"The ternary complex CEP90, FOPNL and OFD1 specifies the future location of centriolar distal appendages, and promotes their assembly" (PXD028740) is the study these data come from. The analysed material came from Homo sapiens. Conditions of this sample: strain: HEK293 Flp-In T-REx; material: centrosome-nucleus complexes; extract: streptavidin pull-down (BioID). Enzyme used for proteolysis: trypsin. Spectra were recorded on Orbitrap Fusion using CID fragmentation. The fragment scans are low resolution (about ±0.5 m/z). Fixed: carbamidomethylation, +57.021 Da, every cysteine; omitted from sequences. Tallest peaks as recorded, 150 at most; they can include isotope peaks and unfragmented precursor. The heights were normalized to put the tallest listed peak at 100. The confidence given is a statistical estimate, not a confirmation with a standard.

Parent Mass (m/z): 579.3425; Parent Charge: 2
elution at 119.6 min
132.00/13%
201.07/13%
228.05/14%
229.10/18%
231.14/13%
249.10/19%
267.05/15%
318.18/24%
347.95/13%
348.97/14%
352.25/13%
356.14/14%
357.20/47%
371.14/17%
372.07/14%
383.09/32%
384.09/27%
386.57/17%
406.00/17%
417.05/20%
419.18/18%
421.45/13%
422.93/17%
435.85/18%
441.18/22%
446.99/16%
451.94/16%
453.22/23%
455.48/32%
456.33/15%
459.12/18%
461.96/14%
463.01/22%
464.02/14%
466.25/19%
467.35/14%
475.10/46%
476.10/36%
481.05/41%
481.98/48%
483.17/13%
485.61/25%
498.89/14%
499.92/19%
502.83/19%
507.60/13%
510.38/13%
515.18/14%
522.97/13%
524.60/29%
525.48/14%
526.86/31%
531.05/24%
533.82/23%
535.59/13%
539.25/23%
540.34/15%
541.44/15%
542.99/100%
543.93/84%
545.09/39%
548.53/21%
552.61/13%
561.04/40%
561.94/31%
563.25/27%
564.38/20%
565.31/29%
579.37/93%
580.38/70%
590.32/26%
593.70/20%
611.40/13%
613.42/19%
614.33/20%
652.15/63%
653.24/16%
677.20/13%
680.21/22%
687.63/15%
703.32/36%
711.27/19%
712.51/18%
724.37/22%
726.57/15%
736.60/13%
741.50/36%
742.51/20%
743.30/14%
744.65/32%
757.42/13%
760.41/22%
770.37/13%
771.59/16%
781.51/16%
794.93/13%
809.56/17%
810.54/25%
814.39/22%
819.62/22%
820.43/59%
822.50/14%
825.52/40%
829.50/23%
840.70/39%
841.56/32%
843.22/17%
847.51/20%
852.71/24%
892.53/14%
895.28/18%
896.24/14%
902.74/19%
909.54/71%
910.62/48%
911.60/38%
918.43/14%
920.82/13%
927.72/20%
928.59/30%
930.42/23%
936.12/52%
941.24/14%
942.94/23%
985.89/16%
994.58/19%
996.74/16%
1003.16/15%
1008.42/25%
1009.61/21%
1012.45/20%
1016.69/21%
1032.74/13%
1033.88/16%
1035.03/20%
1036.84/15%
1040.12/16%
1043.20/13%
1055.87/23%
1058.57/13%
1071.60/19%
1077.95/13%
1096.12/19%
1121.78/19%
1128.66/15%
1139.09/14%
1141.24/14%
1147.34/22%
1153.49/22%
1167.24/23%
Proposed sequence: LASIVEQVSVL
Est. probability: 35%
Precursor neutral mass: 1156.670 Da
Assignments:
132.00,y1
231.14,y2
318.18,y3
613.42,b6
741.50,b7
840.70,b8
927.72,b9
822.50,b8-H2O
909.54,b9-H2O
742.51,b7 13C
910.62,b9-H2O 13C